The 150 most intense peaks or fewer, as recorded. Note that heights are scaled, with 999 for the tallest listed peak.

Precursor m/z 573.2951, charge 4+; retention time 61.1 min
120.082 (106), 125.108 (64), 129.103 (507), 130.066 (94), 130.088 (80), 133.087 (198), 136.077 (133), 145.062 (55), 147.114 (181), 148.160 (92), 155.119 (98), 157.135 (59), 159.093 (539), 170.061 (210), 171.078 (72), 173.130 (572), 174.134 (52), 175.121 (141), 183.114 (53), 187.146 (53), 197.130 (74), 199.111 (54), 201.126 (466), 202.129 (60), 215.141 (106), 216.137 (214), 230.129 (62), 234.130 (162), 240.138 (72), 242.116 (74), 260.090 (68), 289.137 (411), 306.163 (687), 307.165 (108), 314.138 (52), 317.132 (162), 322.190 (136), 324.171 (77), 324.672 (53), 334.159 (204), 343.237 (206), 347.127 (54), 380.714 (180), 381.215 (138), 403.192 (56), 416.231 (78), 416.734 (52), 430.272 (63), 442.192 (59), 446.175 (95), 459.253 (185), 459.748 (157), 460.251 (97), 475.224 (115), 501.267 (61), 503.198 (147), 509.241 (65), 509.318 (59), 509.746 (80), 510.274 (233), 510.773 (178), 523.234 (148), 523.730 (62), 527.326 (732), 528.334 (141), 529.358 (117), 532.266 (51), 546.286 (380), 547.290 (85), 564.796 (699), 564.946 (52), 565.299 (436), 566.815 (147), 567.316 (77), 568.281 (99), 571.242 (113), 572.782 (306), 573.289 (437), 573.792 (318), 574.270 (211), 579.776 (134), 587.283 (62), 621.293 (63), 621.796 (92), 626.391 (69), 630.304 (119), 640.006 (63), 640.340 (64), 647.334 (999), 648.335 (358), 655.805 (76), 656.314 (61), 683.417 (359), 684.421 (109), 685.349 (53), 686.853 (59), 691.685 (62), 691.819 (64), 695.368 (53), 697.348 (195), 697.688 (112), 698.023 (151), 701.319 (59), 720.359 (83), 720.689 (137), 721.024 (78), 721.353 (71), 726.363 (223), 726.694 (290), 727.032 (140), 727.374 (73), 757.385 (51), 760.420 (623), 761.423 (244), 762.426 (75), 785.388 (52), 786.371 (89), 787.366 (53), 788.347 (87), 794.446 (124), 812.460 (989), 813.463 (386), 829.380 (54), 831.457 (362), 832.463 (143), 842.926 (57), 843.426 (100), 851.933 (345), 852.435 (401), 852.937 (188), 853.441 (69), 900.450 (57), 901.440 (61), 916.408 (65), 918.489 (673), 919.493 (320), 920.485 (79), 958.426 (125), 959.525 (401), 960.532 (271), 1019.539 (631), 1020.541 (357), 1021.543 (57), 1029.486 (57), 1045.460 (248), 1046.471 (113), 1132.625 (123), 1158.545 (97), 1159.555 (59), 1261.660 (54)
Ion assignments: 120.082 (imm F); 145.062 (SG internal); 173.130 (a2); 174.134 (a2 isotope); 175.121 (y1); 183.114 (b2-H2O); 187.146 (LT-CO internal); 197.130 (LT-H2O internal); 199.111 (PT internal); 201.126 (b2); 202.129 (b2 isotope); 215.141 (LT internal); 216.137 (SK internal); 230.129 (y3++); 240.138 (b3-H2O); 260.090 (SGD internal); 314.138 (PTD internal); 322.190 (y2); 324.171 (y5++); 324.672 (y5++ isotope); 380.714 (y6++); 381.215 (y6++ isotope); 416.231 (y7++); 416.734 (y7++ isotope); 459.253 (y3); 459.748 (y8++); 460.251 (y8++ isotope); 501.267 (y9-H2O++); 510.274 (y9++); 510.773 (y9++ isotope); 546.286 (y4); 547.290 (y4 isotope); 566.815 (y10++); 567.316 (y10++ isotope); 571.242 (PTDQE internal); 579.776 (b11++); 630.304 (y5-NH3); 640.006 (y17+++); 640.340 (y17+++ isotope); 647.334 (y5); 648.335 (y5 isotope); 686.853 (y12-NH3++); 695.368 (y12++); 697.348 (y19+++); 697.688 (y19+++ isotope); 698.023 (y19+++ 2nd isotope); 726.363 (y20+++); 726.694 (y20+++ isotope); 727.032 (y20+++ 2nd isotope); 760.420 (y6); 761.423 (y6 isotope); 762.426 (y6 2nd isotope); 831.457 (y7); 832.463 (y7 isotope); 842.926 (y15-H2O++); 843.426 (y15-NH3++); 851.933 (y15++); 852.435 (y15++ isotope); 852.937 (y15++ 2nd isotope); 853.441 (y15++ 3rd isotope); 901.440 (b9); 918.489 (y8); 919.493 (y8 isotope); 1019.539 (y9); 1020.541 (y9 isotope); 1021.543 (y9 2nd isotope); 1132.625 (y10); 1158.545 (b11); 1159.555 (b11 isotope); 1261.660 (y11)
Likeliest peptide: LSGDSKPTDQELTSAITSHFR (confidence 99%)
Mods: none
Molecular formula: C97H156N28O36
Share of listed intensity explained: 48%
Backbone bonds with an ion: 16 of 20
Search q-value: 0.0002
Neutral mass: 2289.151 Da

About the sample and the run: The digest was prepared with trypsin. The fragmentation method was HCD, and the measurements were made on Orbitrap Fusion.